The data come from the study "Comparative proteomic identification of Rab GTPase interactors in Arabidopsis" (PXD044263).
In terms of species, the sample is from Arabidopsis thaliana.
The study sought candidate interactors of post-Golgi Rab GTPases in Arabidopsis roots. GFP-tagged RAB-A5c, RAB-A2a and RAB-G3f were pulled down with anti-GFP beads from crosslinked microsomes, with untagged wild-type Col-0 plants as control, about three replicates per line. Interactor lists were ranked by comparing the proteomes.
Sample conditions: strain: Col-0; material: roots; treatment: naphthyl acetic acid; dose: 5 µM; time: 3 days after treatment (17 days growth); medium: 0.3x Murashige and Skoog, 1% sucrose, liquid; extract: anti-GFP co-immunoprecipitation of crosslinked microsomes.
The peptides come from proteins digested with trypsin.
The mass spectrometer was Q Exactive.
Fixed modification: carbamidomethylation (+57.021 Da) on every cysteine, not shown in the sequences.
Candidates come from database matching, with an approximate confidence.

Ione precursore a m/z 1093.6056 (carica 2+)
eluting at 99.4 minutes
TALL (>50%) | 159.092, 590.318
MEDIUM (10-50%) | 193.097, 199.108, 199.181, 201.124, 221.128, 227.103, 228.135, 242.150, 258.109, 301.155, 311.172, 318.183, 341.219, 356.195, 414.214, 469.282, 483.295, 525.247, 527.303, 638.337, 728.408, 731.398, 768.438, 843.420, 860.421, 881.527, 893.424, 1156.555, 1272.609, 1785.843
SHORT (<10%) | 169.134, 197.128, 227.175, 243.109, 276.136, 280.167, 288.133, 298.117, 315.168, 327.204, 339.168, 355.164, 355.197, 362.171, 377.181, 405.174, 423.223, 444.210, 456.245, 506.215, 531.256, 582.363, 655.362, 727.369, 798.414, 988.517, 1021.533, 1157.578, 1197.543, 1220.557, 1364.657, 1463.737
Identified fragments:
ion	m/z
imm(W)	159.092
a2	199.181
b2	227.175
internal-GGL	228.135
internal-QGG	243.109
y2	318.183
internal-KPT	327.204
internal-PTGV	355.197
internal-IQGG	356.195
internal-TFQ	377.181
internal-GGLW	414.214
internal-PTGVT	456.245
b5	469.282
b6	582.363
b7	768.438
b8	881.527
Leading candidate: LIQGGLWLKPTGVTFQEWL
Est. probability: 0.90
Runners-up: none
Modified residues: none
Formula: C106H160N24O26
Share of listed intensity explained: 31%
Cleavages seen: 6 of 18
Precursor neutral mass: 2185.197 Da